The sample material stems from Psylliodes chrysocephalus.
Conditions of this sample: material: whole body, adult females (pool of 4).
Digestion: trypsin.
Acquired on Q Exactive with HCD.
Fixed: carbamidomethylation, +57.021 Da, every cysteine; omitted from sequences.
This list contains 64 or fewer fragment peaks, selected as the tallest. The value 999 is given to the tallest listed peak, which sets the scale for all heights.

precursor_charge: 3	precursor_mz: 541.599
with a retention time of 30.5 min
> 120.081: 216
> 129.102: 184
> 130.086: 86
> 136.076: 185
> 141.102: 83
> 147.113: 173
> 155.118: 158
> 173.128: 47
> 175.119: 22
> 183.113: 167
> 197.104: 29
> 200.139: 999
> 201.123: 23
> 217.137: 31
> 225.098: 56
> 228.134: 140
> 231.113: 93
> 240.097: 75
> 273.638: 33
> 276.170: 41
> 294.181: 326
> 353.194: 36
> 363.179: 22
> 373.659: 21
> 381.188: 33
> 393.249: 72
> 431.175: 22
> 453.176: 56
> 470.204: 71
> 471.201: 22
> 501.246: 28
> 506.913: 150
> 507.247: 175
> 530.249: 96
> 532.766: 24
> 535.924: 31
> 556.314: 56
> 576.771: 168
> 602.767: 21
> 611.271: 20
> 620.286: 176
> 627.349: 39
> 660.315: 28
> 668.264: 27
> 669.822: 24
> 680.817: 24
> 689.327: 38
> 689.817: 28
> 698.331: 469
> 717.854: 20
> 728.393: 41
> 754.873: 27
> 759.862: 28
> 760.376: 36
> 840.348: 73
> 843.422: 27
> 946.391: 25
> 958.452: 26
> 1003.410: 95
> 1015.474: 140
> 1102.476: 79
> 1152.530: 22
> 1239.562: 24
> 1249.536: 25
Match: NIGVSHGDDTAYVFK
Confidence in the match: 99%
Could also be: none found
Theoretical neutral mass: 1621.7736 Da
Backbone bonds with an ion: 14 of 14
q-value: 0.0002
Protein match: Carboxylic ester hydrolase (PSYICH_LOCUS2120, A0A9P0CIA8)
Residues: 451-465
Species: Psylliodes chrysocephalus
Precursor neutral mass: 1621.775 Da
Explained peaks:
imm. F 120.081
y1-H2O 129.102
y1-NH3 130.086
imm. Y 136.076
y1 147.113
int. SH-CO 197.104
a2 200.139
int. SH 225.098
b2 228.134
y2-H2O 276.170
y2 294.181
int. GVSH 381.188
y3 393.249
precursor-NH3+++ 535.924
y4 556.314
y10++ 576.771
y11++ 620.286
y5 627.349
y12++ 669.822
y13-H2O++ 689.327
y13-NH3++ 689.817
y13++ 698.331
y6 728.393
y14++ 754.873
y7 843.422
y8 958.452
y9 1015.474
y10 1152.530
y11 1239.562